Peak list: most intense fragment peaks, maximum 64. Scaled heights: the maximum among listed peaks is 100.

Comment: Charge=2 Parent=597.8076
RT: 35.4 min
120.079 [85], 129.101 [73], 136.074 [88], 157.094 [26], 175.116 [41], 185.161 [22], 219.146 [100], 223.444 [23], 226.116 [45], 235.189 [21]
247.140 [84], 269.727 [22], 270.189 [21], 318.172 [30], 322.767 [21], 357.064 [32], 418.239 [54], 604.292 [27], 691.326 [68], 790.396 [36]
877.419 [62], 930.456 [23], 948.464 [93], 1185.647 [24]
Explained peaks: y1 175.116, y4 418.239, y6 604.292, y7 691.326, y8 790.396, y9 877.419, y10 948.464, b2 247.140, b3 318.172, y10-H2O 930.456, a2 219.146, Imm-F 120.079
Best hit: VFASVSADGSVR
Reliability: fairly high
Mods: none; Precursor error: -2.8 ppm; Share of listed intensity explained: 63%; Backbone bonds with an ion: 7 of 11; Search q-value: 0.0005; Measured neutral mass: 1193.601 Da

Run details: Sample species: Arabidopsis thaliana. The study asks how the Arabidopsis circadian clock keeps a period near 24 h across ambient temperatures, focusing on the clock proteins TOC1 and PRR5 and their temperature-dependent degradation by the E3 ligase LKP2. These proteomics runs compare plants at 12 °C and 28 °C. Proteolysis: trypsin. Instrument: Orbitrap Exploris 480 (fragmentation by HCD).